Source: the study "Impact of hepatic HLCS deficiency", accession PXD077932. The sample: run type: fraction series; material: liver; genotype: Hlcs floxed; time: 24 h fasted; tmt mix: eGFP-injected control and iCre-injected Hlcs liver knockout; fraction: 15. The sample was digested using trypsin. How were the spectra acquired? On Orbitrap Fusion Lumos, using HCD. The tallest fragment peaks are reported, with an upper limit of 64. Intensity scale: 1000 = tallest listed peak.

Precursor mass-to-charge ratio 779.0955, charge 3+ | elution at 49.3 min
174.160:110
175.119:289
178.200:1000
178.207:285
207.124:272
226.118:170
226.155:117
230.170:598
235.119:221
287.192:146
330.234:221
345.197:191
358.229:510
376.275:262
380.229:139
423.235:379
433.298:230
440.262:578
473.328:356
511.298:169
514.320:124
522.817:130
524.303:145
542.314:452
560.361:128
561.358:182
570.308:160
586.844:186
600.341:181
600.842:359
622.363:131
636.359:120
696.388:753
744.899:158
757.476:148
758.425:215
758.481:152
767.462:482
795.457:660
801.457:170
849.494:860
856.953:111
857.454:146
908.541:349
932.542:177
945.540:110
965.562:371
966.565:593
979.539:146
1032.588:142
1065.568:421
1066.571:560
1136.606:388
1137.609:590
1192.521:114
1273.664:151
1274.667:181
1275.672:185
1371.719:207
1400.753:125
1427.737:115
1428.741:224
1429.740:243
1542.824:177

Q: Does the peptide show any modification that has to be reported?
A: Yes - a TMT 6/10/11-plex tag on the N-terminus.

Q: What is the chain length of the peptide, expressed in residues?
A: The peptide is 22 residues long.

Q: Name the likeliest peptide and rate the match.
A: [TMT6plex]-GAPSPGVLGPHASEPQLAPPAR (99%)

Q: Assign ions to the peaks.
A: 175.119 is y1 | 230.170 is tag ion | 287.192 is b1 | 330.234 is a2 | 358.229 is b2 | 423.235 is y4-NH3 | 440.262 is y4 | 511.298 is y5 | 514.320 is a4 | 524.303 is b4-H2O | 542.314 is b4 | 600.341 is b11++ | 696.388 is b6 | 767.462 is a7 | 795.457 is b7 | 849.494 is y8 | 908.541 is b8 | 965.562 is b9 | 1065.568 is y10 | 1066.571 is y10 13C | 1136.606 is y11 | 1273.664 is y12 | 1274.667 is y12 13C | 1275.672 is y12 13C2 | 1427.737 is y14

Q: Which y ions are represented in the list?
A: y1, y4, y5, y8, y10, y11, y12 and y14.